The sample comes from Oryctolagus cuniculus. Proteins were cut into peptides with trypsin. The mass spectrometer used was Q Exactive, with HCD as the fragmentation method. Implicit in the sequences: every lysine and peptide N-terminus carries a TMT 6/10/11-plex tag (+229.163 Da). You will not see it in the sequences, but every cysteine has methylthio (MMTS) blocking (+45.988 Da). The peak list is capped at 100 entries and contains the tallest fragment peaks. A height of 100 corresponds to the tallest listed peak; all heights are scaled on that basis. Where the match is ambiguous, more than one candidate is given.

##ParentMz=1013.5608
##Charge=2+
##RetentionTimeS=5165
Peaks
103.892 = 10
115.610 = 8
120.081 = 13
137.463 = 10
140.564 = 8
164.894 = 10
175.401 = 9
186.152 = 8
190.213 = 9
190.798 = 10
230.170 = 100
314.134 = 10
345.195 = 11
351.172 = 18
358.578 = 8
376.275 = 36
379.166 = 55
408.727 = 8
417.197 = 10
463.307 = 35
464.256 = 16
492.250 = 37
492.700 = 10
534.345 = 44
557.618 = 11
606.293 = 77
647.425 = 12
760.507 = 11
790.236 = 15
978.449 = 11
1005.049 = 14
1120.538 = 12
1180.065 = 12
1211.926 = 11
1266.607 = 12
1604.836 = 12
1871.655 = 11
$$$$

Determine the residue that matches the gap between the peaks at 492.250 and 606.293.
gap=114.043; residue=asparagine (N); residue mass=114.043

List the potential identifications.
CLNPESSLFIIASK
Assignment confidence: secure, 99%

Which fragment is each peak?
* 120.081 = immonium F
* 230.170 = cleaved tag
* 314.134 = PES internal
* 351.172 = a1
* 376.275 = y1
* 379.166 = b1
* 417.197 = ESSL internal
* 463.307 = y2
* 464.256 = a2
* 492.250 = b2
* 534.345 = y3
* 606.293 = b3
* 647.425 = y4
* 760.507 = y5
* 1005.049 = parent-NH3^2
* 1266.607 = b9